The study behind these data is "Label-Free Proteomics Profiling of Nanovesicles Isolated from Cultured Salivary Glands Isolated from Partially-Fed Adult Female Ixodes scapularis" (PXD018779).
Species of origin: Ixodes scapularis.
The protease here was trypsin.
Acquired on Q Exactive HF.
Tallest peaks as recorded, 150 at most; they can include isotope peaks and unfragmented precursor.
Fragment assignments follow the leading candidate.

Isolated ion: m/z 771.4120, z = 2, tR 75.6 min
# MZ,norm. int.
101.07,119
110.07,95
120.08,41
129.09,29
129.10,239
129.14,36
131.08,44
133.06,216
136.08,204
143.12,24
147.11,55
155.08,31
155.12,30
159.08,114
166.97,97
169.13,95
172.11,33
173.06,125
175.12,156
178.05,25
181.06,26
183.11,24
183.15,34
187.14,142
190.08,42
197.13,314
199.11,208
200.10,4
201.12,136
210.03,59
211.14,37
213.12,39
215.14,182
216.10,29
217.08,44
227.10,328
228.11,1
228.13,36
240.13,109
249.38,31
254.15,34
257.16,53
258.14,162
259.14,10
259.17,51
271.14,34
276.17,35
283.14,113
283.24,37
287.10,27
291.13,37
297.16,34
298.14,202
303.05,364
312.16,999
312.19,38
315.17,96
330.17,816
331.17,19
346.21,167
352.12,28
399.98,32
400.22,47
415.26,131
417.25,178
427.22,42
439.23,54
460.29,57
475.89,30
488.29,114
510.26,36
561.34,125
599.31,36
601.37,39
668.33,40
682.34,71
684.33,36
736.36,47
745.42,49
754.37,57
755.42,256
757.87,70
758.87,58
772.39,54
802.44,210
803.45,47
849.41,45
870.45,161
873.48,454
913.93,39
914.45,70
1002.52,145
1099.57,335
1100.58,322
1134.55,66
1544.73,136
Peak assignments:
mz,ion
312.16,b3-H2O+
330.17,b3+
873.48,y10+
1099.57,y12+
227.10,internal-PE
197.13,b2-H2O+
129.10,y1-H2O+
802.44,y9+
199.11,internal-PE-CO
298.14,internal-PEA
215.14,b2+
417.25,y4+
346.21,y3+
258.14,y2-NH3+
1002.52,y11+
187.14,a2+
201.12,internal-SL
101.07,Imm-Q
488.29,y5+
315.17,internal-GGSL
147.11,y1+
257.16,y2-H2O+
745.42,y8+
400.22,y4-NH3+
217.08,internal-TD
427.22,internal-TDLP
601.37,y6+
211.14,internal-LP
183.15,internal-LP-CO
271.14,internal-AAQ
172.11,internal-AQ-CO
183.11,internal-SL-H2O
331.17,b3+ iso1
200.10,internal-AQ
228.11,internal-PE iso1
Proposed peptide: LTDLPEAGGSLAAAQK (0.99)
Modified residues: none
Formula: C66H112N18O24
Bonds covered: 12 of 15
Order taken from the database: L1-T2, G9-S10, A14-Q15